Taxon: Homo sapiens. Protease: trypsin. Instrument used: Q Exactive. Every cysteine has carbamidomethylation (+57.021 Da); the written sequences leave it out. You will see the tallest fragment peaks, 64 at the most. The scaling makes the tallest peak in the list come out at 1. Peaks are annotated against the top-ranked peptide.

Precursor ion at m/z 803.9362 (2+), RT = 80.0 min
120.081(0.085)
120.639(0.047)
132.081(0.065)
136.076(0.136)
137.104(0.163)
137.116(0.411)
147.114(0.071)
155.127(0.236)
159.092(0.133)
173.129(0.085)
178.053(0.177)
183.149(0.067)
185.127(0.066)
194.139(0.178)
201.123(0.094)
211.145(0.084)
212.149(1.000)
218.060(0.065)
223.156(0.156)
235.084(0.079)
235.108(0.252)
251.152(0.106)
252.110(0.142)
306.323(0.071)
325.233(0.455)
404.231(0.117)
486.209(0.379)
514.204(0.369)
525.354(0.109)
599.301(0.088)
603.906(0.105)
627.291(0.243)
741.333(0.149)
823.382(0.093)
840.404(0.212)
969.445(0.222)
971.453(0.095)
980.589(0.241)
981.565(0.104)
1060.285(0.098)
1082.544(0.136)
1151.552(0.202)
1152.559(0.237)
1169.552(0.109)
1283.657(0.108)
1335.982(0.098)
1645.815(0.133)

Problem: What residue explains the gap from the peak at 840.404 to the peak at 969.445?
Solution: Difference 129.041, in line with glutamate (E) (residue mass 129.043).

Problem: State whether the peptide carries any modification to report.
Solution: Yep: a heavy SILAC label on K14.

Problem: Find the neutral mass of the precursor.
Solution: 1605.858 Da, from (m/z − 1.00728) × 2.

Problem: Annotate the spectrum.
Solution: 120.081 = immonium F, 137.116 = y1-H2O, 155.127 = y1, 173.129 = int LS-CO, 194.139 = y2-H2O, 201.123 = int LS, 212.149 = y2, 223.156 = int HI-CO, 235.108 = a2, 251.152 = int HI, 252.110 = int NH, 325.233 = y3, 486.209 = a4, 514.204 = b4, 525.354 = y5, 627.291 = b5, 741.333 = b6, 823.382 = b7-NH3, 840.404 = b7, 969.445 = b8, 980.589 = y9, 1151.552 = b10-H2O, 1152.559 = b10-H2O 13C, 1169.552 = b10

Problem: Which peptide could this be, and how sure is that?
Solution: DFNHINVELSLLGK(+8) (0.99)